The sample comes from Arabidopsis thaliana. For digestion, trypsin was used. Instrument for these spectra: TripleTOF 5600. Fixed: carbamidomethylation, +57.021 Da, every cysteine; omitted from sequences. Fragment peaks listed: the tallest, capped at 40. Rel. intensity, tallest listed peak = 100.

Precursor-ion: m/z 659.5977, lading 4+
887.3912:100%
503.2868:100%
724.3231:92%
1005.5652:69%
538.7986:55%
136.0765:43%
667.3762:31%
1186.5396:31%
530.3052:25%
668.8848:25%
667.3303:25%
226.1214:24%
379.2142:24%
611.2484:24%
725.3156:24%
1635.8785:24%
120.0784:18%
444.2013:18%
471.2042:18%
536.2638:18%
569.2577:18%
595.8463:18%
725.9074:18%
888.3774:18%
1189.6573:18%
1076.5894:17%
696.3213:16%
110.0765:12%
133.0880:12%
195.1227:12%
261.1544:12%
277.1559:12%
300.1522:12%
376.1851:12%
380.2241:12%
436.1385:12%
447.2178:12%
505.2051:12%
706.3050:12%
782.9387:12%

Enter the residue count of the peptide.
24 amino acid residues.

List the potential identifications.
* HATGDEIYLADLFLAPQIHGAINR - very strong, 99%

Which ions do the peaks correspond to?
- 530.3052: y5
- 667.3762: y6
- 1005.5652: y9
- 503.2868: y9++
- 1076.5894: y10
- 538.7986: y10++
- 1189.6573: y11
- 668.8848: y12++
- 782.9387: y14++
- 1635.8785: y15
- 611.2484: b6
- 724.3231: b7
- 887.3912: b8
- 444.2013: b8++
- 536.2638: b10++
- 1186.5396: b11
- 706.3050: b7-H2O
- 226.1214: internal-PQ
- 277.1559: internal-IY
- 300.1522: internal-LAD
- 376.1851: internal-DLF
- 379.2142: internal-QIH
- 120.0784: Imm-F
- 136.0765: Imm-Y
- 380.2241: internal-QIH 13C
- 725.3156: b7 13C

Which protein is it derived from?
Glutathione S-transferase Z1 (GSTZ1, Q9ZVQ3), residues 158 to 181 (not unique: other genes encoding it, 2).

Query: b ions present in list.
b6, b7, b8, b10 and b11.

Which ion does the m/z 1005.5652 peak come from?
The ion y9 gives the peak at m/z 1005.5652; it corresponds to the last 9 residues (PQIHGAINR), charge 1+.